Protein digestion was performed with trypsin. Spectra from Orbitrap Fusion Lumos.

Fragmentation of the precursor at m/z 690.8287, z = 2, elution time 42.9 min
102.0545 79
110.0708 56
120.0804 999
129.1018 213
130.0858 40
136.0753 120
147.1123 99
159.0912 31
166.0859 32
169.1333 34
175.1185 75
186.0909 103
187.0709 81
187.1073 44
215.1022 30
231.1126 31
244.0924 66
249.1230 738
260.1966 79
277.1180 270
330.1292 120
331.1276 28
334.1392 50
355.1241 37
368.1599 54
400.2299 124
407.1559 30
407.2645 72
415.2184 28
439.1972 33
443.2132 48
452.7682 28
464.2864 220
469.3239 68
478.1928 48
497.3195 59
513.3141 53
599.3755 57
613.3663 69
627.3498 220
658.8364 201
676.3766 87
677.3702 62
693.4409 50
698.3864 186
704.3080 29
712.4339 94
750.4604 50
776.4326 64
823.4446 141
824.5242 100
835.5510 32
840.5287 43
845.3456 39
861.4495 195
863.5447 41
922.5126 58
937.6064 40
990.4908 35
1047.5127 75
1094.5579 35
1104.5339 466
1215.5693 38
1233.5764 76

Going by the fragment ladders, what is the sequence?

The precursor at m/z 690.8287, charge 2+, has a neutral mass of 1379.643 Da.

Here is the y series, read from the C-terminus and starting from water plus a proton (19.018):
y1 147.1123: +128.0945 = K
y2 260.1966: +113.0843 = L/I
y3 407.2645: +147.0679 = F
y4 464.2864: +57.0219 = G
y5 627.3498: +163.0634 = Y
y6 698.3864: +71.0366 = A
y7 861.4495: +163.0631 = Y
y8 990.4908: +129.0413 = E
y9 1047.5127: +57.0219 = G
y10 1104.5339: +57.0212 = G
y11 1233.5764: +129.0425 = E
From: last y ion; to: whole peptide (MH+); difference: 147.07 = F

The b ions, taken from the N-terminus, build up from a proton (1.007):
b2 277.1180: +276.1107 = a gap, perhaps E + F
b3 334.1392: +57.0212 = G

FEGGEYAYGFLK matches; calculated mass 1379.640 Da. The mass differences alone cannot distinguish L from I.

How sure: 99%
Interpreted peaks: {"immonium E": 102.0545, "immonium F": 120.0804, "y_1-18": 129.1018, "y_1-17": 130.0858, "immonium Y": 136.0753, "y_1": 147.1123, "int EG": 187.0709, "int EGG": 244.0924, "a_2": 249.1230, "y_2": 260.1966, "b_2": 277.1180, "b_3": 334.1392, "int YGF": 368.1599, "int GGEY": 407.1559, "y_3": 407.2645, "int AYGF": 439.1972, "y_4": 464.2864, "y_5": 627.3498, "y_6": 698.3864, "y_7": 861.4495, "y_8": 990.4908, "y_9": 1047.5127, "y_10": 1104.5339, "y_11-18": 1215.5693, "y_11": 1233.5764}
Probable co-eluting peptide: VGEGDVFYLPAGR/2 at m/z 690.35, with y_1 175.1185, y_4 400.2299, y_5 513.3141, y_6 676.3766, y_7 823.4446, y_8 922.5126, y_10 1094.5579